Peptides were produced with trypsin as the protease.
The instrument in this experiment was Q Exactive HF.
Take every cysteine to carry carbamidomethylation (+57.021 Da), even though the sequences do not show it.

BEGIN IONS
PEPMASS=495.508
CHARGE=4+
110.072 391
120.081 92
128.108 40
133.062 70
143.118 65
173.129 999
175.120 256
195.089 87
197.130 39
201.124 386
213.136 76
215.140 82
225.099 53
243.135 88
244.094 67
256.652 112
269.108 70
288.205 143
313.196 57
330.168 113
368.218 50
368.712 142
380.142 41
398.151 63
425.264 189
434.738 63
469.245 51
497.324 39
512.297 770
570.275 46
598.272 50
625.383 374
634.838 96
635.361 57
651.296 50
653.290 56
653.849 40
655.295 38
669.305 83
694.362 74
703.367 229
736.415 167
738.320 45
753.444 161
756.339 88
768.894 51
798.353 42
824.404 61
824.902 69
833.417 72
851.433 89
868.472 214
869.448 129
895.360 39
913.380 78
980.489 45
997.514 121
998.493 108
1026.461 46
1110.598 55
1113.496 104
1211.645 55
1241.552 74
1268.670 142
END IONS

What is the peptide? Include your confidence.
{"ISIEMHGTLEDQLSHLR": "firm"}

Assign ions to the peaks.
imm(H) = 110.07 | a2 = 173.13 | y1 = 175.12 | int. HG = 195.09 | int. TL-H2O = 197.13 | b2 = 201.12 | y3++ = 213.14 | int. TL = 215.14 | int. SH = 225.10 | int. IE = 243.14 | int. DQ = 244.09 | y4++ = 256.65 | int. MH = 269.11 | y2 = 288.21 | y5++ = 313.20 | int. SIE = 330.17 | y6-H2O++ = 368.22 | y6-NH3++ = 368.71 | int. EMH-H2O = 380.14 | int. EMH = 398.15 | y3 = 425.26 | y7++ = 434.74 | y12+++ = 469.25 | y4 = 512.30 | y5 = 625.38 | y11++ = 634.84 | b12-NH3++ = 669.31 | y12-H2O++ = 694.36 | y12++ = 703.37 | y6-NH3 = 736.42 | y6 = 753.44 | y13++ = 768.89 | y14-H2O++ = 824.40 | y14-NH3++ = 824.90 | y14++ = 833.42 | y7 = 868.47 | y8-NH3 = 980.49 | y8 = 997.51 | y9 = 1110.60 | y10 = 1211.65 | y11 = 1268.67

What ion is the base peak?
What appears at m/z 173.129 is a2, namely the first 2 residues (IS), charge 1+, minus CO.